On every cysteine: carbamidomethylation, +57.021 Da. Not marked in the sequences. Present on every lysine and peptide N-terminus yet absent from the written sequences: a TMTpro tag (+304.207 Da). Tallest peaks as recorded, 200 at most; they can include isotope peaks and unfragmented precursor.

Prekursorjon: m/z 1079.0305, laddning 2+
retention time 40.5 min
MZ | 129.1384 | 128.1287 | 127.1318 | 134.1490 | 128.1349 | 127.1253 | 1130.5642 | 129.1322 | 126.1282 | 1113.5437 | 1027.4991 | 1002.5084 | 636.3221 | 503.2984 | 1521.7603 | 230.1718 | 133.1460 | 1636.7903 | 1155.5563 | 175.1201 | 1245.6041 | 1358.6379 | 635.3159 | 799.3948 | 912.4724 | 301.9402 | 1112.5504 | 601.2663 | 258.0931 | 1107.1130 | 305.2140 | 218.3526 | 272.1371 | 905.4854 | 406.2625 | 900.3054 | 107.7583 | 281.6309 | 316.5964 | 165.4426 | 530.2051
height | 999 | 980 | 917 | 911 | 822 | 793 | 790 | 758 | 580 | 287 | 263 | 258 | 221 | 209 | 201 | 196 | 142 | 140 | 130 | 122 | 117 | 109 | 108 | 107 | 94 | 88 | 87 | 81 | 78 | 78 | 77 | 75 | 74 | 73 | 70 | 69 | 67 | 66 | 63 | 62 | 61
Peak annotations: y1 at 175.1201, y4 at 503.2984, y8 at 1002.5084, y9 at 1130.5642, y10 at 1245.6041, y12 at 1521.7603, y13 at 1636.7903, b1 at 406.2625, b3 at 636.3221, b4 at 799.3948, b5 at 912.4724, b6 at 1027.4991, b7 at 1155.5563, y2-NH3 at 272.1371, y9-H2O at 1112.5504, y9-NH3 at 1113.5437, int(PC) at 258.0931, int(PCLET) at 601.2663, tag reporter at 126.1282, tag reporter at 127.1253, tag reporter at 127.1318, tag reporter at 128.1287, tag reporter at 128.1349, tag reporter at 129.1322, tag reporter at 129.1384, tag reporter at 133.1460, tag reporter at 134.1490
Likeliest peptide: TDDYLDQPCLETINR (0.99)
Formula: C85[13C]7H146N22[15N]2O33S; Monoisotopic mass: 2156.0380 Da; Precursor mass error: +3.9 ppm; Bond coverage: 9 of 14; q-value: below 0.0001; Observed mass: 2156.046 Da; Residues whose order the peaks leave open: P8-E11, T12-N14

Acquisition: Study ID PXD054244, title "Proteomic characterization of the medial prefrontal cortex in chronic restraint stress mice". This sample is of Mus musculus origin. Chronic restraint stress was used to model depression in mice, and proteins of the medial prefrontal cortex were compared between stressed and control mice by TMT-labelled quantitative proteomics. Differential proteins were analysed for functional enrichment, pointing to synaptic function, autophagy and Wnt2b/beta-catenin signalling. Conditions of this sample: material: medial prefrontal cortex. The proteins were cleaved with trypsin. The data come from Orbitrap Fusion Lumos.